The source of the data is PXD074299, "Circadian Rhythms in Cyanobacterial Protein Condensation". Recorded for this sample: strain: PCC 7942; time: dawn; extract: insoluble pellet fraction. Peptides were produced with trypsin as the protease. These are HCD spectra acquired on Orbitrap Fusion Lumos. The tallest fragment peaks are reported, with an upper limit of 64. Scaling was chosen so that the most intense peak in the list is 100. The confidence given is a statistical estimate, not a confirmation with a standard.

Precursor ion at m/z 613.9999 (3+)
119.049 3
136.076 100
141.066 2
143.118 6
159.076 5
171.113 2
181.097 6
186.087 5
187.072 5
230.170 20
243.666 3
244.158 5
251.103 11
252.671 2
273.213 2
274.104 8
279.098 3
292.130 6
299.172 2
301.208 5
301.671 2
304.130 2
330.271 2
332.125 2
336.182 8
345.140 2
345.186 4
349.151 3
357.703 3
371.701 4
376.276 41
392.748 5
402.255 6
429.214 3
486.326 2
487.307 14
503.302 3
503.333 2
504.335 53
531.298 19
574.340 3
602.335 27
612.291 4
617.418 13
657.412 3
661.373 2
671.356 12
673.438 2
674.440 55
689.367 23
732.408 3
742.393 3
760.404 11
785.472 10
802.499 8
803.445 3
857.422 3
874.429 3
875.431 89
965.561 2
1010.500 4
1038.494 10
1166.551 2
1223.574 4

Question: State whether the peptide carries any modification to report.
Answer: Yes. Present: a TMT 6/10/11-plex tag on the N-terminus and a TMT 6/10/11-plex tag on K13.

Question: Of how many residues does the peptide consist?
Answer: Length: 13 residues.

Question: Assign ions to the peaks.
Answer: 376.276 y1; 504.335 y2; 252.671 y2^2+; 617.418 y3; 674.440 y4; 802.499 y5; 965.561 y6; 301.208 b1; 402.255 b2; 531.298 b3; 602.335 b4; 689.367 b5; 760.404 b6; 875.431 b7; 1038.494 b8; 1166.551 b9; 1223.574 b10; 486.326 y2-H2O; 487.307 y2-NH3; 244.158 y2-NH3^2+; 657.412 y4-NH3; 785.472 y5-NH3; 671.356 b5-H2O; 742.393 b6-H2O; 857.422 b7-H2O; 273.213 a1; 503.302 a3; 574.340 a4; 661.373 a5; 732.408 a6; 1010.500 a8; 141.066 internal-AS-H2O; 143.118 internal-GL-CO; 159.076 internal-AS; 171.113 internal-GL; 186.087 internal-QG; 187.072 internal-AD; 251.103 internal-DY-CO; 274.104 internal-SAD; 279.098 internal-DY; 292.130 internal-YQ; 299.172 internal-QGL; 345.140 internal-ASAD; 349.151 internal-YQG; 136.076 Y immonium; 230.170 intact tag

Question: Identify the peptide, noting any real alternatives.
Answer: (tmt)-ATEASADYQGLQK(tmt), 99%